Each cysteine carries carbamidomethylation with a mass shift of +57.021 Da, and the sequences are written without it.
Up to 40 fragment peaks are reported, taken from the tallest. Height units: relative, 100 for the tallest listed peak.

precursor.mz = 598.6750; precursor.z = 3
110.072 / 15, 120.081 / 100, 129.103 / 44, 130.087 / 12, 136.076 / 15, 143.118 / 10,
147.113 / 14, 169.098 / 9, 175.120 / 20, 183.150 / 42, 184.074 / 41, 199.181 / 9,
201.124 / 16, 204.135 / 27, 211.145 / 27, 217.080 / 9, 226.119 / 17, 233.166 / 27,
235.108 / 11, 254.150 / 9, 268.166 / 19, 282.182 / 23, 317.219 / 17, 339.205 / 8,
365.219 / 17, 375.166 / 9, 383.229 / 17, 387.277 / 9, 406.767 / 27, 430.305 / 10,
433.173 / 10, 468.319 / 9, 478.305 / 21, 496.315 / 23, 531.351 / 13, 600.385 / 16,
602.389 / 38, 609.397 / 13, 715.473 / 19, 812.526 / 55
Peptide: LFSESFSALPLATLIGK (confidence 98%)
Mods: none
Formula: C85H136N18O24
Calculated mass: 1792.9975 Da
Error: +3.2 ppm
Share of listed intensity explained: 66%
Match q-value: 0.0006
Protein match: Serine/threonine-protein phosphatase (ppt-1, Q1K4R9)
Residues whose order the peaks leave open: L1-L9
Explained peaks: immonium F at 120.08; y1-H2O at 129.10; y1-NH3 at 130.09; y1 at 147.11; int. LP-CO at 183.15; y2 at 204.14; int. LP at 211.15; a2 at 233.17; int. FS at 235.11; int. ALP at 282.18; y3 at 317.22; int. PLAT at 383.23; y8++ at 406.77; y4 at 430.31; int. PLATL at 496.32; y5 at 531.35; y6 at 602.39; int. PLATLI at 609.40; y7 at 715.47; y8 at 812.53

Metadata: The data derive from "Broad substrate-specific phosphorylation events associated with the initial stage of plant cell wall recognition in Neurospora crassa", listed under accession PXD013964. The origin of the sample is Neurospora crassa. The study asks how Neurospora crassa changes protein phosphorylation in the first minutes after sensing plant cell wall-related sugars. Sucrose-grown wild-type mycelium was starved briefly, then shifted for 2 min to D-galacturonic acid plus L-rhamnose, D-glucose, D-xylose, cellobiose or glucomannodextrins, or kept for 1 h without carbon, with 4 biological replicates. Global proteome and IMAC-enriched phosphoproteome were measured label-free. Conditions of this sample: strain: FGSC 2489; genotype: wild type; medium: Vogel's salts, pre-grown on 2% sucrose; treatment: D-xylose; dose: 2 mM; time: 2 minute. Digestion: trypsin. The spectra were recorded on Q Exactive.